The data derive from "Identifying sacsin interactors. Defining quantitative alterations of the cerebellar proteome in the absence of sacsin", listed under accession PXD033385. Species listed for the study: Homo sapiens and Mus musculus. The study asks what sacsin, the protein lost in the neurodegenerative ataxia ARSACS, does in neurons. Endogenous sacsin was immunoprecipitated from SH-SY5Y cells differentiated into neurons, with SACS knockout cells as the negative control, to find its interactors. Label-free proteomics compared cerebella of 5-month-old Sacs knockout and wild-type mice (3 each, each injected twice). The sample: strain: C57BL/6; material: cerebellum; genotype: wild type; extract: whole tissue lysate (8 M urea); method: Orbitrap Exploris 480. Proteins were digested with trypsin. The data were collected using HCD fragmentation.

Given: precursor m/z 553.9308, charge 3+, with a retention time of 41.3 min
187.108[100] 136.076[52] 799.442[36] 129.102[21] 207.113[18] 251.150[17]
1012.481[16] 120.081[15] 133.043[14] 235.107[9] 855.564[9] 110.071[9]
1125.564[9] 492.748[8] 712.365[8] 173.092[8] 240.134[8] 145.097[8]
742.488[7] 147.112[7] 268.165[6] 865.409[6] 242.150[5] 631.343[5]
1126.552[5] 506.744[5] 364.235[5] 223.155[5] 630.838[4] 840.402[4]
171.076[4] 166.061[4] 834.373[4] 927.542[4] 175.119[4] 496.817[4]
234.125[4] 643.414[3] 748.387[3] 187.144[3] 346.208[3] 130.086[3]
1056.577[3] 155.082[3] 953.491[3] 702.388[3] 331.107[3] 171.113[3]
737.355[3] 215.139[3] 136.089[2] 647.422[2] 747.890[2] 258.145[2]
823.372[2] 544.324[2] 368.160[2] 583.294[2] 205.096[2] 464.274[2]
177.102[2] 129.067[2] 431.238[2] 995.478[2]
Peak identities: 110.07 -> imm H | 120.08 -> imm F | 133.04 -> imm C(cam) | 145.10 -> a2+ | 155.08 -> b2-H2O+ | 173.09 -> b2+ | 187.11 -> y2+ | 268.17 -> b3-H2O+ | 506.74 -> b9++ | 737.36 -> b7+ | 865.41 -> b8+ | 1012.48 -> b9+ | 1125.56 -> b10+
Candidate: ATLQEGHQFLC[+57.0215]STPA
P(correct): 0.90
PTMs: carbamidomethylation on C11 | Molecular formula: C71H110N20O24S | Monoisotopic mass: 1658.7723 Da | Cleavages seen: 6 of 14 | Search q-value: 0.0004 | Protein match: Bis(5'-nucleosyl)-tetraphosphatase [asymmetrical] (Nudt2, P56380) | Protein's organism: Mus musculus | Precursor neutral mass: 1658.771 Da | Residues the ladder does not order: A1-T2, L3-H7, C11-T13, P14-A15